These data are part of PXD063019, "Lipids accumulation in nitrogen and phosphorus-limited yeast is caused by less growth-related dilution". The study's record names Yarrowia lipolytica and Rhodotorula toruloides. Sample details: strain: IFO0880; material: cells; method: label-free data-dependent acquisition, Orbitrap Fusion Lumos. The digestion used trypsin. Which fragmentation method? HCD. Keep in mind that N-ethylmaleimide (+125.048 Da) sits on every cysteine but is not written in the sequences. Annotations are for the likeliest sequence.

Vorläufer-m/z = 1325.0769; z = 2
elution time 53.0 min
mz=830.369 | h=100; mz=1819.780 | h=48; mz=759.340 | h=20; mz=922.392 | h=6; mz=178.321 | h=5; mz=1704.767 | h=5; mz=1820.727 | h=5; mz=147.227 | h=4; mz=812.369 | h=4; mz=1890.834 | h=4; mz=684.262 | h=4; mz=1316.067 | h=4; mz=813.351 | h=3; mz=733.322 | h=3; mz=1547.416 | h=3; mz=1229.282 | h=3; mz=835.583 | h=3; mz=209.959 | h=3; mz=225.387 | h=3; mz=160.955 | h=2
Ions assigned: 830.369 y7 | 1819.780 b17 | 759.340 b7 | 922.392 b8 | 1704.767 b16 | 812.369 y7-H2O | 1890.834 y17 | 684.262 internal PPMEND | 1316.067 p-H2O 2+ | 813.351 y7-NH3 | 733.322 y6
Leading candidate: REGGPFDYPSVNENAADPPMENDK (confidence 0.60)
Observed mass: 2648.139 Da